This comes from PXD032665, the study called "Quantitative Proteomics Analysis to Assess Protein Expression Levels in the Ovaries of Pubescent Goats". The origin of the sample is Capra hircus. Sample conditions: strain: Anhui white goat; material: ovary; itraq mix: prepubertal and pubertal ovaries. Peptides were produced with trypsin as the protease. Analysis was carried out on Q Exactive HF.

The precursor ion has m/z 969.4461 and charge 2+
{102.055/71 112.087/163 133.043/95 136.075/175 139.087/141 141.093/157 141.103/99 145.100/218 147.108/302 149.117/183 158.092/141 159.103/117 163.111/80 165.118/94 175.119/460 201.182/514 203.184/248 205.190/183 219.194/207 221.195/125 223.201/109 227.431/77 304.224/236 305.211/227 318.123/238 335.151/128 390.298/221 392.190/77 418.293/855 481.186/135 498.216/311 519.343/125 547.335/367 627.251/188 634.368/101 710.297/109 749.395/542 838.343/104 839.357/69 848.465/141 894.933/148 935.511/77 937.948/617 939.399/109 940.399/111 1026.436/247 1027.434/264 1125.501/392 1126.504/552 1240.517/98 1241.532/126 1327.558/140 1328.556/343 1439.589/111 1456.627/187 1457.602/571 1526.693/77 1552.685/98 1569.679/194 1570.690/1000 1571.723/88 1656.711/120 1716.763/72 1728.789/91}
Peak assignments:
m/z 175.12: y1
m/z 335.15: y2
m/z 498.22: y3
m/z 627.25: y4
m/z 418.29: b1
m/z 547.34: b2
m/z 634.37: b3
m/z 749.40: b4
m/z 848.47: b5
m/z 935.51: b6
m/z 158.09: y1-NH3
m/z 318.12: y2-NH3
m/z 481.19: y3-NH3
m/z 838.34: y6-CH4SO
m/z 939.40: y7-CH4SO
m/z 1125.50: y9-CH4SO
m/z 1240.52: y10-CH4SO
m/z 1327.56: y11-CH4SO
m/z 390.30: a1
m/z 519.34: a2
m/z 102.06: Imm-E
m/z 112.09: Imm-R-NH3
m/z 133.04: Imm-C(cam)
m/z 136.08: Imm-Y
m/z 305.21: intact tag
m/z 940.40: y7-CH4SO+i
Top hit: [+304.2054]-LESDVSTQM[+15.9949]EYC[+57.0215]R 99%
Modifications: an iTRAQ 8-plex tag on the N-terminus, oxidation on M9 and carbamidomethylation on C12 | Elemental formula: C72[13C]7H128N21[15N]O30S2 | Mass error: -1.9 ppm | Explained intensity: 41% | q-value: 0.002 | Protein's organism: Capra hircus | Measured neutral mass: 1936.878 Da | Order not shown by the fragments: T7-M9